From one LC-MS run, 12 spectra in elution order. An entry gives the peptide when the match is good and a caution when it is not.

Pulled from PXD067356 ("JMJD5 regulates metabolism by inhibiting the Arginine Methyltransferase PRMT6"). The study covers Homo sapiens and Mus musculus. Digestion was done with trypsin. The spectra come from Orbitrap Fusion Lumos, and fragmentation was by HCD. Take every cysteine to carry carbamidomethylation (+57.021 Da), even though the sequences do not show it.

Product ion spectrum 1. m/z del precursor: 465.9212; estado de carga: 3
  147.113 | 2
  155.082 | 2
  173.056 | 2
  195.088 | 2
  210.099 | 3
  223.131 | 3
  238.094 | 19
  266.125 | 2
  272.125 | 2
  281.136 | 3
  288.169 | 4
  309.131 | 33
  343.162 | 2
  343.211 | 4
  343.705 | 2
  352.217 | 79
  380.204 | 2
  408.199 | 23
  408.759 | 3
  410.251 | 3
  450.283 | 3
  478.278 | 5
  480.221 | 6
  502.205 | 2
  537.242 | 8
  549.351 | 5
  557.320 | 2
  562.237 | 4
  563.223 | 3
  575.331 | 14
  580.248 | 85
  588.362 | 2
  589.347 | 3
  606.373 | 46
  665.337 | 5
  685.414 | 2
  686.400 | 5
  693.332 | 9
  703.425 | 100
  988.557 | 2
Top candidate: [Carbamyl]-GHAVGDIPGVRFK
Assignment confidence: 0.85
Molecular formula: C62H98N20O17 | Explained intensity: 89% | Cleavages seen: 9 of 12 | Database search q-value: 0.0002 | Neutral mass: 1394.742 Da
Peak annotations: [(147.113, "y1"), (450.283, "y3"), (549.351, "y4"), (606.373, "y5"), (703.425, "y6"), (352.217, "y6^2"), (408.759, "y7^2"), (988.557, "y9"), (238.094, "b2"), (309.131, "b3"), (408.199, "b4"), (580.248, "b6"), (693.332, "b7"), (589.347, "y5-NH3"), (686.400, "y6-NH3"), (343.705, "y6-NH3^2"), (562.237, "b6-H2O"), (210.099, "a2"), (281.136, "a3"), (380.204, "a4"), (665.337, "a7"), (155.082, "int(PG)"), (173.056, "int(GD)"), (272.125, "int(VGD)"), (343.162, "int(AVGD)"), (410.251, "int(PGVR)"), (557.320, "int(PGVRF)")]

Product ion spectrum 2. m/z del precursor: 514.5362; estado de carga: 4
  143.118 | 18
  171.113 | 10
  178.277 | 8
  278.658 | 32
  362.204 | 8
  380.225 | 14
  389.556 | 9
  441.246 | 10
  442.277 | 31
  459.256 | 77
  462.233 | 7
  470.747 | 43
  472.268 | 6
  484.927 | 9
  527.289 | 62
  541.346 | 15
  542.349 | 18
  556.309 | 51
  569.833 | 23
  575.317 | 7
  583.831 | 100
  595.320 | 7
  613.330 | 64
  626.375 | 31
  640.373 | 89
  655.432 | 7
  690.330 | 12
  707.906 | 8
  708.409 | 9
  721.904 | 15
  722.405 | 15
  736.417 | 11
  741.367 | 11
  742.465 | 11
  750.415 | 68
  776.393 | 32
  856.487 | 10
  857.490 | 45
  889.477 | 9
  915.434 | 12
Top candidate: none found
Neutral mass: 2054.116 Da

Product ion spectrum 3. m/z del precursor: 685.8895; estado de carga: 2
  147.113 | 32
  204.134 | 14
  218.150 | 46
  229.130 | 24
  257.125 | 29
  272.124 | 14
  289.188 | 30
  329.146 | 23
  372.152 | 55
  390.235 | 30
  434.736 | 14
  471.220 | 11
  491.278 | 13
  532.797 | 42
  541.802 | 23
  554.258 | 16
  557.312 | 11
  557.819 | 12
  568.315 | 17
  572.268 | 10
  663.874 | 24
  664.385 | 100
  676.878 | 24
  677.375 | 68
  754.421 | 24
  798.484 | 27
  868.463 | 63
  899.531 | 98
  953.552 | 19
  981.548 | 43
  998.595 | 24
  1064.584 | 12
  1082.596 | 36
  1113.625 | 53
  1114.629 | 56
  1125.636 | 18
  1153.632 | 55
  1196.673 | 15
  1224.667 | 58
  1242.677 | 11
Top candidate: [Carbamyl]-AQLRELNITAAK
Assignment confidence: 0.60
Neutral mass: 1369.764 Da
Peak annotations: [(147.113, "y1"), (218.150, "y2"), (289.188, "y3"), (390.235, "y4"), (754.421, "b6"), (868.463, "b7"), (434.736, "b7^2"), (981.548, "b8"), (491.278, "b8^2"), (1082.596, "b9"), (541.802, "b9^2"), (1153.632, "b10"), (1224.667, "b11"), (1064.584, "b9-H2O"), (532.797, "b9-H2O^2"), (568.315, "b10-H2O^2"), (953.552, "a8"), (1125.636, "a10"), (1196.673, "a11"), (677.375, "precursor-NH3^2")]

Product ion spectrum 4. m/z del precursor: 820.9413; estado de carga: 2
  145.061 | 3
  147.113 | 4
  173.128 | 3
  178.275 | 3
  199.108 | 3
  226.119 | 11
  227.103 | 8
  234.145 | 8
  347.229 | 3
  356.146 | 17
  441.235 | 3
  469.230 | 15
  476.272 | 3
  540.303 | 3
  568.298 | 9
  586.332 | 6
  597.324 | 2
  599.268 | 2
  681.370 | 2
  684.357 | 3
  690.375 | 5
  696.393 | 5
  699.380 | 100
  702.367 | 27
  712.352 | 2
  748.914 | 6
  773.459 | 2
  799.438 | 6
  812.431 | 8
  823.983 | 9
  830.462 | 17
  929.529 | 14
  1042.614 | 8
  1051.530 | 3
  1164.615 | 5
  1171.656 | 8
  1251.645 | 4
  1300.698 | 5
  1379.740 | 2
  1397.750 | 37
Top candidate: [Carbamyl]-TVPEELVKPEELSK
Assignment confidence: 0.85
Molecular formula: C72H121N17O26 | Explained intensity: 88% | Cleavages seen: 12 of 13 | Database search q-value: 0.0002 | Neutral mass: 1639.868 Da
Peak annotations: [(147.113, "y1"), (234.145, "y2"), (347.229, "y3"), (476.272, "y4"), (702.367, "y6"), (830.462, "y7"), (929.529, "y8"), (1042.614, "y9"), (1171.656, "y10"), (586.332, "y10^2"), (1300.698, "y11"), (1397.750, "y12"), (699.380, "y12^2"), (748.914, "y13^2"), (145.061, "b1"), (599.268, "b5"), (712.352, "b6"), (684.357, "y6-H2O"), (1379.740, "y12-H2O"), (690.375, "y12-H2O^2"), (226.119, "b2-H2O"), (812.431, "precursor-NH3^2"), (199.108, "int(PE-CO)"), (227.103, "int(PE)"), (356.146, "int(PEE)"), (469.230, "int(PEEL)"), (568.298, "int(PEELV)"), (696.393, "int(PEELVK)")]

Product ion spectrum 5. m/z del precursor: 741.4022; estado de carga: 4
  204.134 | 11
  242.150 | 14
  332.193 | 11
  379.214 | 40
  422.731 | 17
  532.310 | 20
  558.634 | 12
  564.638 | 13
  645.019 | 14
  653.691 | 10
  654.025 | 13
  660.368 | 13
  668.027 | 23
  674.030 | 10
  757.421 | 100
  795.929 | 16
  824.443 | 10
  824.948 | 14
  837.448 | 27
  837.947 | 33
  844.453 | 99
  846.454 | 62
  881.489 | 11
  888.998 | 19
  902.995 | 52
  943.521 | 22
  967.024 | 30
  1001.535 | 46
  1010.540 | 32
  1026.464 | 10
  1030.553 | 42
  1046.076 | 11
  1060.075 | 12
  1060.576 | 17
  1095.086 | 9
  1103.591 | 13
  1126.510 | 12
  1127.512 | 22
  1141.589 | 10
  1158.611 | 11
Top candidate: no peptide assigned
Neutral mass: 2961.580 Da

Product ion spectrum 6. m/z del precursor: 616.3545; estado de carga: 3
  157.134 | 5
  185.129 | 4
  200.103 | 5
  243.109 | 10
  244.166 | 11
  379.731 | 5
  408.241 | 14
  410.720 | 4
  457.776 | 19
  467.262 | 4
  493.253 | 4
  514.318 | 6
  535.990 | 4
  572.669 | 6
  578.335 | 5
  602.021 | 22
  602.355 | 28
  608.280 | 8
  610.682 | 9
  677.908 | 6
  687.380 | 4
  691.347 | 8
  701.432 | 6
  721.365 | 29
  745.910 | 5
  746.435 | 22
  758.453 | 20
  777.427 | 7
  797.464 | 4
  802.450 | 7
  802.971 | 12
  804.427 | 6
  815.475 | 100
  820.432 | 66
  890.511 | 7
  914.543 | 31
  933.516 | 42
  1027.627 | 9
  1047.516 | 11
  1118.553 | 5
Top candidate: [Carbamyl]-AQIHDLVLVGGSTRIPK
Assignment confidence: 0.70
Neutral mass: 1846.042 Da
Peak annotations: [(244.166, "y2"), (701.432, "y6"), (758.453, "y7"), (379.731, "y7^2"), (815.475, "y8"), (408.241, "y8^2"), (914.543, "y9"), (457.776, "y9^2"), (1027.627, "y10"), (514.318, "y10^2"), (677.908, "y13^2"), (746.435, "y14^2"), (243.109, "b2"), (493.253, "b4"), (608.280, "b5"), (721.365, "b6"), (820.432, "b7"), (410.720, "b7^2"), (933.516, "b8"), (467.262, "b8^2"), (745.910, "b14^2"), (802.450, "b15^2"), (797.464, "y8-H2O"), (610.682, "precursor-NH3^3")]

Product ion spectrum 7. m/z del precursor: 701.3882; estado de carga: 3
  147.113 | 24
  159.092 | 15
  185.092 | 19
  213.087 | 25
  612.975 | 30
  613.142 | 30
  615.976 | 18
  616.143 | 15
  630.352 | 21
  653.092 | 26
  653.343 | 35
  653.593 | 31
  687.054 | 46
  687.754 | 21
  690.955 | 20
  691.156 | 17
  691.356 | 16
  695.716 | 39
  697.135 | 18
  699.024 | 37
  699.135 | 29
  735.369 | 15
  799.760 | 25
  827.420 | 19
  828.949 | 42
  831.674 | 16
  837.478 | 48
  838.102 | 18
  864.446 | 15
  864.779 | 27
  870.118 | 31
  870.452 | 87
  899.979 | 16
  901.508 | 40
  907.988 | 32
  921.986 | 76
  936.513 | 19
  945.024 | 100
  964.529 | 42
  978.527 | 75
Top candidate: [Carbamyl]-GLSQSALPYRRSVPTWLK
Assignment confidence: 0.35
Neutral mass: 2101.143 Da
Peak annotations: [(147.113, "y1"), (837.478, "y14^2"), (901.508, "y15^2"), (945.024, "y16^2"), (630.352, "y16^3"), (828.949, "b15^2"), (921.986, "b16^2"), (978.527, "b17^2"), (936.513, "y16-NH3^2"), (695.716, "precursor-NH3^3"), (159.092, "immonium W")]

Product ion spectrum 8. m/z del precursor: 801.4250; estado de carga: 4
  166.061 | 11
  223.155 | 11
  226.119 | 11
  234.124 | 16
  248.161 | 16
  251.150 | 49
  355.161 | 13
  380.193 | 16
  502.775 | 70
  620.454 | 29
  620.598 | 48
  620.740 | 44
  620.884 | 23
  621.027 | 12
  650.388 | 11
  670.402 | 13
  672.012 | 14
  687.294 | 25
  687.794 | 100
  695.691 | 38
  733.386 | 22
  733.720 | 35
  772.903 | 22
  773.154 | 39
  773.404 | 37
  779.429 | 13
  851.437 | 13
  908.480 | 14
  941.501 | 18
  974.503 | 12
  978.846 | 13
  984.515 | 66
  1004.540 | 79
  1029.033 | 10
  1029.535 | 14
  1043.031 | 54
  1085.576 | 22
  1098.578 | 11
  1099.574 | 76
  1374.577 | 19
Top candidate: LHEVGHERDSLQRQLNTALPQEFAALTK at M+1
Assignment confidence: 0.90
Molecular formula: C139H225N43O44 | Explained intensity: 64% | Cleavages seen: 10 of 27 | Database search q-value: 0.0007 | Neutral mass: 3201.671 Da (M+1 peak)
Peak annotations: [(248.161, "y2"), (650.388, "y6"), (779.429, "y7"), (1004.540, "y9"), (502.775, "y9^2"), (908.480, "y24^3"), (941.501, "y25^3"), (984.515, "y26^3"), (772.903, "y27^4"), (251.150, "b2"), (380.193, "b3"), (672.012, "b17^3"), (1043.031, "b18^2"), (695.691, "b18^3"), (1099.574, "b19^2"), (733.386, "b19^3"), (851.437, "b22^3"), (223.155, "a2"), (226.119, "int(PQ)"), (355.161, "int(PQE)"), (733.720, "b19^3 isotope"), (773.154, "y27^4 isotope"), (773.404, "y27^4 2nd isotope")]

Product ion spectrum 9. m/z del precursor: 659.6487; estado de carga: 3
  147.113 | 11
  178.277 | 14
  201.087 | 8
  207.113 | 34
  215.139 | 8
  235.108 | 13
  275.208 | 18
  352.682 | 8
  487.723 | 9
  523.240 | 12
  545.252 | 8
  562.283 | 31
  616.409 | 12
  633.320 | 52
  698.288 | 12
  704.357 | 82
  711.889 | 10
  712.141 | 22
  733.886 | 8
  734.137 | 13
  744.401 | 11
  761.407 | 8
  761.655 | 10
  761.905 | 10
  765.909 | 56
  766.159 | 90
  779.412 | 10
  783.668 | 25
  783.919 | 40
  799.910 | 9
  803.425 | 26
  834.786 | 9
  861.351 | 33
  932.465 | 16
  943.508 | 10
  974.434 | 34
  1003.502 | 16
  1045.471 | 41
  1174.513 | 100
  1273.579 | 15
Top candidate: [Carbamyl]-GDYYRYLAEVAAGDDKK
Assignment confidence: 0.85
Molecular formula: C87H129N23O30 | Explained intensity: 57% | Cleavages seen: 11 of 16 | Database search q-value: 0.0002 | Neutral mass: 1975.924 Da
Peak annotations: [(147.113, "y1"), (275.208, "y2"), (562.283, "y5"), (633.320, "y6"), (704.357, "y7"), (352.682, "y7^2"), (803.425, "y8"), (932.465, "y9"), (1003.502, "y10"), (799.910, "y14^2"), (698.288, "b5"), (861.351, "b6"), (974.434, "b7"), (487.723, "b7^2"), (1045.471, "b8"), (523.240, "b8^2"), (1174.513, "b9"), (1273.579, "b10"), (545.252, "y5-NH3"), (201.087, "int(AE)")]

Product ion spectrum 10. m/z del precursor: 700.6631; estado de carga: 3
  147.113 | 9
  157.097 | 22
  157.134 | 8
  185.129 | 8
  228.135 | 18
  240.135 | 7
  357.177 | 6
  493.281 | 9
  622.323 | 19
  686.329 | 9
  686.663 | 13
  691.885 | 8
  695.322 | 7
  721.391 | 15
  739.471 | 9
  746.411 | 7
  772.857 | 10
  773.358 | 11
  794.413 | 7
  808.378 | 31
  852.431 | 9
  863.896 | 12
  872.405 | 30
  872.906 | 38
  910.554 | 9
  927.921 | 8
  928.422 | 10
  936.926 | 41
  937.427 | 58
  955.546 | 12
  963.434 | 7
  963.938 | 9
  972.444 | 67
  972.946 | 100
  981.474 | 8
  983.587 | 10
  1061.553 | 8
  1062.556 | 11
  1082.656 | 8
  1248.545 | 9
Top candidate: [Carbamyl]-LAEQAERYDEMVESMKK
Assignment confidence: 0.85
Molecular formula: C87H142N24O32S2 | Explained intensity: 80% | Cleavages seen: 11 of 16 | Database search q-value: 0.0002 | Neutral mass: 2098.967 Da
Peak annotations: [(147.113, "y1"), (493.281, "y4"), (622.323, "y5"), (721.391, "y6"), (852.431, "y7"), (981.474, "y8"), (772.857, "y12^2"), (808.378, "y13^2"), (872.405, "y14^2"), (936.926, "y15^2"), (972.444, "y16^2"), (157.097, "b1"), (228.135, "b2"), (357.177, "b3"), (1248.545, "b10"), (863.896, "y14-NH3^2"), (927.921, "y15-H2O^2"), (928.422, "y15-NH3^2"), (963.434, "y16-H2O^2"), (963.938, "y16-NH3^2"), (773.358, "y12^2 isotope"), (872.906, "y14^2 isotope"), (937.427, "y15^2 isotope"), (972.946, "y16^2 isotope")]

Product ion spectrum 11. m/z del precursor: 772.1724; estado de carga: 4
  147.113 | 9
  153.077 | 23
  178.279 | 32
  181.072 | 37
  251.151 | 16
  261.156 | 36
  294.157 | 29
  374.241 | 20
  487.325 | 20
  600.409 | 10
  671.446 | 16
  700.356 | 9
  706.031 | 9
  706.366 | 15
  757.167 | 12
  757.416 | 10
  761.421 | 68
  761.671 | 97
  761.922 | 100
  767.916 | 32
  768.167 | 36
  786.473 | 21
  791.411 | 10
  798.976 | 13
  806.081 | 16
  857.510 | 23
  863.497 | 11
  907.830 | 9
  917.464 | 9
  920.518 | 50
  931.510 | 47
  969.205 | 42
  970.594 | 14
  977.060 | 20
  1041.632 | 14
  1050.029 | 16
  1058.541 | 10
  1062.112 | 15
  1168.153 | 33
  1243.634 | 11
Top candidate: [Carbamyl]-HLAEEKPDGLINEATRQVALADAILINK
Assignment confidence: 0.80
Neutral mass: 3084.660 Da
Peak annotations: [(147.113, "y1"), (261.156, "y2"), (374.241, "y3"), (487.325, "y4"), (600.409, "y5"), (671.446, "y6"), (786.473, "y7"), (857.510, "y8"), (970.594, "y9"), (1041.632, "y10"), (798.976, "y15^2"), (863.497, "y16^2"), (920.518, "y17^2"), (977.060, "y18^2"), (1062.112, "y20^2"), (1168.153, "y22^2"), (907.830, "y25^3"), (931.510, "y26^3"), (969.205, "y27^3"), (181.072, "b1"), (294.157, "b2"), (1058.541, "b19^2"), (706.031, "b19^3"), (1243.634, "b23^2"), (1050.029, "b19-NH3^2"), (153.077, "a1"), (767.916, "precursor-NH3^4"), (706.366, "b19^3 isotope"), (768.167, "precursor-NH3^4 isotope")]

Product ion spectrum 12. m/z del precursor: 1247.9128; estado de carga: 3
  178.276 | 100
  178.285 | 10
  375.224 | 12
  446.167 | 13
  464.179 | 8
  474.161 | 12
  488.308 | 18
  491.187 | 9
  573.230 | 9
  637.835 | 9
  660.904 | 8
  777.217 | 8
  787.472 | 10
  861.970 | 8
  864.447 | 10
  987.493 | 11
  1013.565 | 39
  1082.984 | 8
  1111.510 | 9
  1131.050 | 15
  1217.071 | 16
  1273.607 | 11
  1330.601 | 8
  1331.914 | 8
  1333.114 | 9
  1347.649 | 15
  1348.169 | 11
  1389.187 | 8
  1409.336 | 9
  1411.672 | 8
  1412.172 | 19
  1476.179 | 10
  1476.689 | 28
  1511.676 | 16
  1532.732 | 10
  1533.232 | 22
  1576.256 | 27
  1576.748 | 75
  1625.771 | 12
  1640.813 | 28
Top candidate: N[Deamidated]GDGFVSLEEFLGDYRWDPTANEDPEWILVEK
Assignment confidence: 0.30
Neutral mass: 3740.717 Da
Peak annotations: [(375.224, "y3"), (488.308, "y4"), (787.472, "y6"), (1013.565, "y8"), (1640.813, "y14"), (1131.050, "y18^2"), (1217.071, "y20^2"), (1273.607, "y21^2"), (1411.672, "y23^2"), (1476.179, "y24^2"), (1532.732, "y25^2"), (1576.256, "y26^2"), (1625.771, "y27^2"), (474.161, "b5-H2O"), (573.230, "b6-H2O"), (1412.172, "y23^2 isotope"), (1476.689, "y24^2 isotope"), (1533.232, "y25^2 isotope"), (1576.748, "y26^2 isotope")]